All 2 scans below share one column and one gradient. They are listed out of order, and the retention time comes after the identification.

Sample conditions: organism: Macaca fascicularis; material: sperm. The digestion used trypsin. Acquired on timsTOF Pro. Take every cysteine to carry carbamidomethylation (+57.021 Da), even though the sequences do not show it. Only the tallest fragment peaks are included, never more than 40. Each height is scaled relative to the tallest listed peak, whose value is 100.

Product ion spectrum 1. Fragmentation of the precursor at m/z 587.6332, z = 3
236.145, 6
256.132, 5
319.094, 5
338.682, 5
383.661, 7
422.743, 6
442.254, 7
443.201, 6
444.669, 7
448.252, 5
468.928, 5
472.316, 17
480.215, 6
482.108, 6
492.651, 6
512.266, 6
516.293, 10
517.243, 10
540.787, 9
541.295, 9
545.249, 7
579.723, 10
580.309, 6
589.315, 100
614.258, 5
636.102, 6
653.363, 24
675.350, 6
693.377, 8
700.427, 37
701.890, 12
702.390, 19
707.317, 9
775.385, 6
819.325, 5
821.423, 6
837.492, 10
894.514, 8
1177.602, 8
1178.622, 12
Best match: GWDPKPGEGHLDALLR, probability 99%
Matched peaks: y4 (472.316); y6 (700.427); y7 (837.492); y8 (894.514); y10^2+ (540.787); y11 (1177.602); y11^2+ (589.315); y12^2+ (653.363); y13^2+ (701.890); y11-H2O^2+ (580.309); y13-NH3^2+ (693.377); y13^2+ 13C (702.390)
tR = 43.9 min

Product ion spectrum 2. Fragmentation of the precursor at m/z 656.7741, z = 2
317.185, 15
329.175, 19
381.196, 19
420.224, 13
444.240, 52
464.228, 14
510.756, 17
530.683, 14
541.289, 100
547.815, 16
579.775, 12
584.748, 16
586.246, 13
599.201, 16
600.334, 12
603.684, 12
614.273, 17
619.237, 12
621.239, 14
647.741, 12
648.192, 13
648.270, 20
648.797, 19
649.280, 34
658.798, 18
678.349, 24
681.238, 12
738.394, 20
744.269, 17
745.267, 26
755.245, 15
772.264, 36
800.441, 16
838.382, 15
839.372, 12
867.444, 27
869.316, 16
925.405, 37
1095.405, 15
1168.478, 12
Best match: SGNESCHPPEAK, probability 99%
Matched peaks: y4 (444.240); y5 (541.289); y6 (678.349); y7 (838.382); y8 (925.405); y10 (1168.478); y10^2+ (584.748); b7 (772.264); b8 (869.316); b10 (1095.405); y3-H2O (329.175); b7-NH3 (755.245); a7 (744.269); p-NH3^2+ (648.270)
tR = 6.9 min